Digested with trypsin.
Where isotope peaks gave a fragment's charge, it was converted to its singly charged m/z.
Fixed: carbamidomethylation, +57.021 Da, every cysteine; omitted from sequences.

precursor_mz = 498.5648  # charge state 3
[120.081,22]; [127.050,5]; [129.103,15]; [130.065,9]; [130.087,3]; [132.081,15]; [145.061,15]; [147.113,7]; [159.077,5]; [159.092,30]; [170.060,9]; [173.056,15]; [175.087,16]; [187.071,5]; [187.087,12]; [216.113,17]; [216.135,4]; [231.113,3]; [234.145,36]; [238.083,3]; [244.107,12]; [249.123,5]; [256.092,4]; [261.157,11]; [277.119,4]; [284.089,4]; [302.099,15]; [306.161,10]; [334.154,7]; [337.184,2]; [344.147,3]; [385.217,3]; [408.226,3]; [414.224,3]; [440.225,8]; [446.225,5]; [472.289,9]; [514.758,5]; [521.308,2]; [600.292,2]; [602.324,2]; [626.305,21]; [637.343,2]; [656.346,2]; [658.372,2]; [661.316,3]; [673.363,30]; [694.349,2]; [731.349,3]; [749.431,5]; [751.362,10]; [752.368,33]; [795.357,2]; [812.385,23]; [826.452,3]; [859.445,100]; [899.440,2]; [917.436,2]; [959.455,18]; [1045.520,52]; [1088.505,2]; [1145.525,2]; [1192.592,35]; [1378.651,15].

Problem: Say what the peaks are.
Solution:
147.113 y1
234.145 y2
175.087 y3 2+
446.225 y4
602.324 y5
673.363 y6
337.184 y6 2+
859.445 y7
1045.520 y8
1192.592 y9
661.316 y10 2+
1378.651 y11
173.056 b2
302.099 b3
1145.525 b9
129.103 y1-H2O
130.087 y1-NH3
216.135 y2-H2O
514.758 y8-NH3 2+
284.089 b3-H2O
145.061 a2
159.077 internal GE-CO
187.071 internal GE
249.123 internal EF-CO
277.119 internal EF
306.161 internal FW-CO
334.154 internal FW
414.224 internal WAR
440.225 internal ARPD
120.081 immonium F
159.092 immonium W

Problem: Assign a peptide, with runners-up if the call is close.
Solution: N[Deamidated]GEFWWARPDSK [95%]

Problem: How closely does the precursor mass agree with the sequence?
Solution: m/z calculated: 498.5651. Resulting error: -0.6 ppm.

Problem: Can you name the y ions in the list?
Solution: y1, y2, y3, y4, y5, y6, y7, y8, y9, y10 and y11.

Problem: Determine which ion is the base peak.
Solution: That peak, m/z 859.445, is y7: the last 7 residues (WARPDSK), charge 1+.